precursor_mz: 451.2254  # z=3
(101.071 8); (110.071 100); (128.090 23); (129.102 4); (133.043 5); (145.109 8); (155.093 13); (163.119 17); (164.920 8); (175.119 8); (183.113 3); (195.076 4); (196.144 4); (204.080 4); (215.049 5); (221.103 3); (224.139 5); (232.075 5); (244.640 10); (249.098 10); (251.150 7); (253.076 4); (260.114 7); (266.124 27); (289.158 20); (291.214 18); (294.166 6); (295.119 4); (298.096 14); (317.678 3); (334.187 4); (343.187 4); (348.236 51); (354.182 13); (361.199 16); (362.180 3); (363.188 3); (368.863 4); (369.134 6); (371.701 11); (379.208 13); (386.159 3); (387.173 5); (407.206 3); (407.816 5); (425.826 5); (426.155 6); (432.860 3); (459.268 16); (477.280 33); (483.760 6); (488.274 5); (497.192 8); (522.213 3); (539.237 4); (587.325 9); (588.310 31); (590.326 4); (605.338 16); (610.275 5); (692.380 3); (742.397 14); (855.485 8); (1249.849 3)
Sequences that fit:
* AC[Carbamidomethyl]HQLHQEGK[iTRAQ4plex] [firm]
Modifications: carbamidomethylation on C2 and an iTRAQ 4-plex tag on K10; Formula: C53[13C]3H90N19[15N]O17S; Theoretical neutral mass: 1350.6585 Da; Error: -3.0 ppm; Matched intensity: 66%; Cleavages seen: 8 of 9; From protein: Aflatoxin B1 aldehyde reductase member 2 (Akr7a2, Q8CG76); Protein positions: 163-172; Species: Mus musculus; Observed mass: 1350.654 Da; Order not shown by the fragments: A1-C2
Peak labels:
110.07	imm H
348.24	y2
477.28	y3
588.31	y4-NH3
266.12	int(HQ)
291.21	y1
459.27	y3-H2O
605.34	y4
298.10	int(C[Carbamidomethyl]H)
742.40	y5
379.21	int(HQL)
371.70	y5 2+
249.10	b4 2+
587.33	y4-H2O
101.07	imm Q
497.19	b4
855.49	y6
145.11	tag ion
251.15	int(LH)
426.16	int(C[Carbamidomethyl]HQ)
369.13	b3
294.17	y4-H2O 2+
483.76	y7-NH3 2+
133.04	imm C(cam)
610.28	b5
232.08	b2
204.08	a2
539.24	int(C[Carbamidomethyl]HQL)
363.19	y5-NH3 2+

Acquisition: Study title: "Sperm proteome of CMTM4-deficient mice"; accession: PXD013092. Taxonomy: Mus musculus. The sample: material: sperm; itraq mix: Cmtm4 knockout and wild type. For digestion, trypsin was used. Measured on Q Exactive.